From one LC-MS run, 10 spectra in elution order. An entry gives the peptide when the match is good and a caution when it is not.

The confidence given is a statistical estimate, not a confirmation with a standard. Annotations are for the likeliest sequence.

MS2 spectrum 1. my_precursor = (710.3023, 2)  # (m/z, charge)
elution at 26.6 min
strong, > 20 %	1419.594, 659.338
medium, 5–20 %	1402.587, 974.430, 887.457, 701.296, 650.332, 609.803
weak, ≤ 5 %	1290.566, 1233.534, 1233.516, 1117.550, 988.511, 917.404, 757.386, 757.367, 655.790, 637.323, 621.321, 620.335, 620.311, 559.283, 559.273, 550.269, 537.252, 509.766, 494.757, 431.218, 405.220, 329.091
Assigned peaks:
1419.594,parent
701.296,parent-18(2+)
974.430,y_8
1233.534,y_10
917.404,y_7
537.252,y_9(2+)
757.386,y_6
329.091,b_3-18
405.220,y_3
620.311,y_5
1290.566,y_11
Peptide matches:
1) EGC(+57.02)VGC(+57.02)HSQMVR: strong, 90%
Mods: carbamidomethylation on C3 and carbamidomethylation on C6
Monoisotopic mass: 1418.5853 Da
Precursor error: +3.3 ppm
Share of listed intensity explained: 58%
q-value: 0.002
Measured neutral mass: 1418.590 Da
Order not fixed by the main ion series: S8-Q9, M10-R12

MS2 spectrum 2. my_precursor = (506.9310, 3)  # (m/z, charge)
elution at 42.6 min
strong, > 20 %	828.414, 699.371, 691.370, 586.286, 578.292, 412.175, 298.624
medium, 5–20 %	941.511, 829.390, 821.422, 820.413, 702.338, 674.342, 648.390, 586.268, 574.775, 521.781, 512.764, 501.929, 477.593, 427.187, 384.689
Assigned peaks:
691.370,y_6
586.286,b_5
578.292,y_5
699.371,b_6
828.414,b_7
820.413,y_7
521.781,b_9(2+)
674.342,y_6-17
941.511,b_8
512.764,b_9-18(2+)
Peptide matches:
1) KLN(+0.98)NDIELTNSTR: weak, 45%
2) KLNN(+0.98)DIELTNSTR: weak, 45%
Measured neutral mass: 1517.771 Da

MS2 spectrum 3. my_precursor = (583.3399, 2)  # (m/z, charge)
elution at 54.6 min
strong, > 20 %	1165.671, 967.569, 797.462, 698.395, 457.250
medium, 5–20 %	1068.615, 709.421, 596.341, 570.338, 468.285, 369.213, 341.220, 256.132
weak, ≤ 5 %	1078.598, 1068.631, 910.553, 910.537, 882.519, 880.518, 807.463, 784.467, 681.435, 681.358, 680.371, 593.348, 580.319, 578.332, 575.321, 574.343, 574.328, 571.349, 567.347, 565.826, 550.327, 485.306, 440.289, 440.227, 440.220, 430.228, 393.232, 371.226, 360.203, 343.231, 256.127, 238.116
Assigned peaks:
1165.671,parent
698.395,y_6
797.462,y_7
457.250,y_4
967.569,y_9
341.220,a_4
1068.615,y_10
570.338,y_5
369.213,b_4
468.285,b_5
596.341,b_6
709.421,b_7
440.289,a_5
440.227,y_4-17
578.332,b_6-18
910.553,y_8
574.328,parent-18(2+)
256.127,b_3
238.116,b_3-18
681.358,y_6-17
371.226,internal-TGLV
360.203,y_3
Peptide matches:
1) PTGLVQIPNAR: very strong, 99%
Mods: none
Monoisotopic mass: 1164.6615 Da
Precursor error: +3.2 ppm
Share of listed intensity explained: 86%
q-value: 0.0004
Protein match: Virion protein (A0A6M4B7P5)
Measured neutral mass: 1164.665 Da
Order not fixed by the main ion series: N9-R11

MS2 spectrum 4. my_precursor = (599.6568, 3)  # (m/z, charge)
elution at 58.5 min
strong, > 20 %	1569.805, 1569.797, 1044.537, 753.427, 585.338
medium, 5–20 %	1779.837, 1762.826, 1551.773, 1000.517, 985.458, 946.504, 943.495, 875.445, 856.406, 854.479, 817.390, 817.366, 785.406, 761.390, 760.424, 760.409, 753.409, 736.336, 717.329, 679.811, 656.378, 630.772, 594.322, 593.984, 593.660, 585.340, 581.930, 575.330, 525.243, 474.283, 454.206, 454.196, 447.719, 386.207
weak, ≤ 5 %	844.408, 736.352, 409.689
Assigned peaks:
585.338,y_5
753.427,y_7
1569.797,y_14
1044.537,b_9
656.378,y_6
943.495,b_8
785.406,y_14(2+)
593.660,parent-18(3+)
1551.773,y_14-18
593.984,parent-17(3+)
854.479,y_8
Peptide matches:
1) VKPFLQN(+0.98)DTPAPAIER: moderate, 70%
2) VKPFLQ(+0.98)NDTPAPAIER: very weak, 20%
Measured neutral mass: 1795.949 Da

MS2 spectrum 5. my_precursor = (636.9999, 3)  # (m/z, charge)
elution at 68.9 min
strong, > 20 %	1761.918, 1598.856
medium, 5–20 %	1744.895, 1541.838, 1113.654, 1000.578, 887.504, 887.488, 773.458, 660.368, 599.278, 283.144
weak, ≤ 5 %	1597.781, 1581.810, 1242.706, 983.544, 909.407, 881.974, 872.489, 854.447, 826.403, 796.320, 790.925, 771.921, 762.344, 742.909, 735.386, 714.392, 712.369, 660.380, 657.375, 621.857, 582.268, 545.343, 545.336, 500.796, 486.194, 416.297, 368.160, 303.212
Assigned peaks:
1598.856,y_15
1761.918,y_16
1000.578,y_8
1541.838,y_14
283.144,a_2
887.488,y_7
1113.654,y_9
773.458,y_6
660.368,y_5
1744.895,b_16-18
742.909,y_13(2+)
796.320,b_8
416.297,y_3
909.407,b_9
1581.810,y_15-17
303.212,y_2
545.343,y_4
790.925,y_15-18(2+)
1242.706,y_10
621.857,y_10(2+)
657.375,y_11(2+)
368.160,b_3
714.392,y_12(2+)
500.796,y_8(2+)
983.544,y_8-17
Peptide matches:
1) FYGGGNAEILNLDEIRK: very strong, 99%
Mods: none
Monoisotopic mass: 1907.9741 Da
Precursor error: +2.0 ppm
Share of listed intensity explained: 82%
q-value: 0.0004
Protein match: Uncharacterized protein (A0A6M4B741)
Measured neutral mass: 1907.978 Da
Order not fixed by the main ion series: R16-K17

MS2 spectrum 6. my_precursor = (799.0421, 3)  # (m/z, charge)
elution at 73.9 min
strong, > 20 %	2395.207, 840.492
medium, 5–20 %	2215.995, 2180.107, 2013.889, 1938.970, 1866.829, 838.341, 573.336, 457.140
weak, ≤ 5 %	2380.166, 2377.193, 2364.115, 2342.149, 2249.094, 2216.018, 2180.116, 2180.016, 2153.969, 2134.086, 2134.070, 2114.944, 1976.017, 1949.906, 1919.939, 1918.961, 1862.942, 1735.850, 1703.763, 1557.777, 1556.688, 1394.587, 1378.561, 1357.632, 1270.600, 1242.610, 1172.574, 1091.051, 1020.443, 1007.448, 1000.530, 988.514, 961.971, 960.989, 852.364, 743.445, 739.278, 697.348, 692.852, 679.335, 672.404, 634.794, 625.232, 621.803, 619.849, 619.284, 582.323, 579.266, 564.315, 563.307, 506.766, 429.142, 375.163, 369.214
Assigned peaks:
840.492,y_8
1938.970,y_19
457.140,b_4
573.336,y_5
838.341,b_8
1242.610,y_12
1000.530,y_9
625.232,b_6
672.404,y_6
1020.443,b_10-18
429.142,a_4
1557.777,y_15
1357.632,y_13
743.445,y_7
739.278,b_7
1378.561,b_14-17
960.989,y_19-18(2+)
679.335,y_13(2+)
582.323,internal-PANVTV
Peptide matches:
1) C(+39.99)PDTPANVTVDANGC(+57.02)PAVAEVVR: moderate, 70%
2) anything else: very weak, 30%
Measured neutral mass: 2394.104 Da

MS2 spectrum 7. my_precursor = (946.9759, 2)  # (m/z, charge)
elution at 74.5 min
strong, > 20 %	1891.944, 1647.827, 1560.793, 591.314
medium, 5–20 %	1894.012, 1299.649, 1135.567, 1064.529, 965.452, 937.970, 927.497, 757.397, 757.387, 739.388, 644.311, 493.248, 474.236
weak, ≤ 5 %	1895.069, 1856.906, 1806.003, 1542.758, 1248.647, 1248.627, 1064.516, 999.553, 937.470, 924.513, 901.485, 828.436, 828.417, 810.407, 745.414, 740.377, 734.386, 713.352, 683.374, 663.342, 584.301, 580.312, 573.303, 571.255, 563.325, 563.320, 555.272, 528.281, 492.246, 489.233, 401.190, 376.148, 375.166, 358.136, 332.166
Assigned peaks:
1891.944,parent
1560.793,y_16
1647.827,y_17
474.236,y_5-17
1135.567,y_12
937.970,parent-17(2+)
965.452,y_10
927.497,b_9
757.387,b_7
1064.529,y_11
644.311,b_6
739.388,b_7-18
828.436,b_8
937.470,parent-18(2+)
1248.647,y_13
1542.758,y_16-18
740.377,b_7-17
332.166,b_3
663.342,y_7
734.386,y_8
Peptide matches:
1) MISPQSIAVAC(+57.02)AATGMVGK picked at isotope +1: strong, 90%
Mods: carbamidomethylation on C11
Monoisotopic mass: 1890.9366 Da
Share of listed intensity explained: 67%
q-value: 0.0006
Measured neutral mass: 1891.937 Da (M+1 peak)
Order not fixed by the main ion series: M1-I2, P4-S6, A10-C11, A13-K19

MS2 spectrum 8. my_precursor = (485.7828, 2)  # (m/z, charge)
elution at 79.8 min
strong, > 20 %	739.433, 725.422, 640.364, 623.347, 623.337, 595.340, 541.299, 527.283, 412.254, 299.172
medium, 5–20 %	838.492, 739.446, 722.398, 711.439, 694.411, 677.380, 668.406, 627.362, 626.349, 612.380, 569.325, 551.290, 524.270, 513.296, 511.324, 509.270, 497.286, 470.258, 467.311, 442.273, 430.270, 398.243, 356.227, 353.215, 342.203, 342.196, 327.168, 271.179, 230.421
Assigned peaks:
640.364,b_6
541.299,b_5
623.337,b_6-17
299.172,b_3
412.254,b_4
739.433,b_7
524.270,b_5-17
342.203,internal-LEV
711.439,a_7
271.179,a_3
722.398,b_7-17
430.270,y_4
470.258,internal-NILE
838.492,b_8
Peptide matches:
1) ANILEVVVN: very strong, 99%
Mods: none
Monoisotopic mass: 969.5495 Da
Precursor error: +1.6 ppm
Share of listed intensity explained: 55%
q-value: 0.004
Protein match: Tail fiber protein (A0A6M4B9N9)
Measured neutral mass: 969.551 Da
Order not fixed by the main ion series: A1-I3

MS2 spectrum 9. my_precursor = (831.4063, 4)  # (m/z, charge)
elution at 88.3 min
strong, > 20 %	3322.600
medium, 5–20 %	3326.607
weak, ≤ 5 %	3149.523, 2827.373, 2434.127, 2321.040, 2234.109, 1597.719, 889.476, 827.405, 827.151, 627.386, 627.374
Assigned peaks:
3322.600,parent
2434.127,b_21
627.386,y_5
827.405,parent-17(4+)+i
2321.040,b_20
2827.373,y_23
827.151,parent-17(4+)
1597.719,b_14
889.476,y_7
2234.109,y_18
Peptide matches:
1) ATGEHETISYHEELESIQEHIFDPLLER: weak, 60%
2) anything else: weak, 40%
Measured neutral mass: 3321.596 Da

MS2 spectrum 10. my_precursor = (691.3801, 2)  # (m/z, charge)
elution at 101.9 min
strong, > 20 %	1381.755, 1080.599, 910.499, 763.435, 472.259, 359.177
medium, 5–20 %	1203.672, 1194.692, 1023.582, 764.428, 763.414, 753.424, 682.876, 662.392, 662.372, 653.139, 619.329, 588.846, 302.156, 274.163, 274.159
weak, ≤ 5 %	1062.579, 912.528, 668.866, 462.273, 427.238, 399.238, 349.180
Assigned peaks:
910.499,y_8
1080.599,y_10
359.177,b_3
763.435,y_7
472.259,b_4
1381.755,parent
302.156,b_2
1023.582,y_9
662.392,y_6
274.159,a_2
619.329,b_5
682.876,parent-17(2+)
588.846,y_11-17(2+)
349.180,y_3
462.273,y_4
1062.579,y_10-18
Peptide matches:
1) (+57.02)-MLGIFTSLLSSR: moderate, 65%
2) M(+57.02)LGIFTSLLSSR: very weak, 10%
3) anything else: very weak, 25%
Measured neutral mass: 1380.746 Da

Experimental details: Septimatrevirus and Pbunavirus phages were isolated and characterized for host range against carbapenem-resistant Pseudomonas aeruginosa, cytotoxicity and cocktail stability. Proteomics was used to characterize a purified phage preparation (virion proteins); a single run is deposited. The protein sample was treated with trypsin for digestion. Spectra were acquired on timsTOF HT.